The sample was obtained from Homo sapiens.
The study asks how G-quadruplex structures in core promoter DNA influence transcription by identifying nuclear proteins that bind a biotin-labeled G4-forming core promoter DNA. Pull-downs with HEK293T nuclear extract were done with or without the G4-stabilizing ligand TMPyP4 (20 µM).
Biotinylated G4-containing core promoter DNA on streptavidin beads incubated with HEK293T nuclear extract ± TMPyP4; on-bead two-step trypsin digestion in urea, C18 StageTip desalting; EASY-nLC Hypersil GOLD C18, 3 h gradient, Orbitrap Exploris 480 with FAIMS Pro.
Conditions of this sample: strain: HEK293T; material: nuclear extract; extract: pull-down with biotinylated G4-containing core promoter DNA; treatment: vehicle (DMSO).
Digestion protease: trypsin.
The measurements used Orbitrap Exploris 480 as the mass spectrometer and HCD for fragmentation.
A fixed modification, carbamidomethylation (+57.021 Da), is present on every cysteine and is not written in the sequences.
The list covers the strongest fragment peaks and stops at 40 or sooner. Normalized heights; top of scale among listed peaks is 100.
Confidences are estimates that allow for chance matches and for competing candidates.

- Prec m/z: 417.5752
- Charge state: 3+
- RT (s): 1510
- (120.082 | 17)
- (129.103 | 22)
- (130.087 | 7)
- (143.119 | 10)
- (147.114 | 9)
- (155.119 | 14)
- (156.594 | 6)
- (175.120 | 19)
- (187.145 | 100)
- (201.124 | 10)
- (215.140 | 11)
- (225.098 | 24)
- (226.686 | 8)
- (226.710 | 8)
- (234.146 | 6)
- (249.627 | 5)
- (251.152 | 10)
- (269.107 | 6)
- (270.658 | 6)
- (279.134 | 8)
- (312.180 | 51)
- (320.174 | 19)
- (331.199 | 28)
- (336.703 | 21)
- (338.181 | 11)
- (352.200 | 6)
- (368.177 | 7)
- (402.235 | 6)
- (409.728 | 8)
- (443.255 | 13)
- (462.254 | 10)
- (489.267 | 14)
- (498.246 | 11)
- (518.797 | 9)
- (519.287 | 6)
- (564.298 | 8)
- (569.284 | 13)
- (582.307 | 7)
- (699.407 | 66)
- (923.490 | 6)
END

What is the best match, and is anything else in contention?
TLISHPISAPSK [99%]

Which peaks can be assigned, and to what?
129.10: y1-H2O; 130.09: y1-NH3; 147.11: y1; 187.15: a2; 201.12: IS internal; 215.14: b2; 225.10: SH internal; 234.15: y2; 320.17: ISH-H2O internal; 331.20: y3; 338.18: ISH internal; 402.24: y4; 409.73: y8-H2O++; 462.25: y9++; 489.27: y5; 518.80: y10++; 699.41: y7; 923.49: y9

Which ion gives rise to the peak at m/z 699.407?
m/z 699.407 is identified as y7, representing the last 7 residues (PISAPSK), charge 1+.

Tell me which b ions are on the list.
b2.

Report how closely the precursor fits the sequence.
A theoretical m/z of 417.5750 puts the error at +0.6 ppm.